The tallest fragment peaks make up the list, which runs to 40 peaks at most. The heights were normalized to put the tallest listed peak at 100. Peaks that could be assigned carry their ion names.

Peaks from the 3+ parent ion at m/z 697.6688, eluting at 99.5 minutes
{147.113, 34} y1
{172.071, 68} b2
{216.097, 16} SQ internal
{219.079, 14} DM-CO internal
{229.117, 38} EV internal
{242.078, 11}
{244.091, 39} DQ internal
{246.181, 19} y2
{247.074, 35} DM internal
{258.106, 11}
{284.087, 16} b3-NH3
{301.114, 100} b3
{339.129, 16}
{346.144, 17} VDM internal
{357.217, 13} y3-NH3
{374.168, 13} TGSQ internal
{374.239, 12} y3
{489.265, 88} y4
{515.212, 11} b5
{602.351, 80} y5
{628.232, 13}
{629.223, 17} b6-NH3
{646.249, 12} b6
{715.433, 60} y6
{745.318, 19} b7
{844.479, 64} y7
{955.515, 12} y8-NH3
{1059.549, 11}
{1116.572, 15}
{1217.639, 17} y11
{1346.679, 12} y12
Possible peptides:
- NGEVDMVETGSQELIDQVK	99%
Theoretical neutral mass: 2089.9838 Da | Cleavages seen: 13 of 18 | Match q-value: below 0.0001 | Observed mass: 2089.985 Da | Stretches of unproven order: N1-G2, V4-D5, T9-Q12

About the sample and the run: Species sampled: Microbacterium sp. Recorded for this sample: strain: Viu2A. Digestion was done with trypsin. Measurements were performed with Q Exactive HF as the instrument.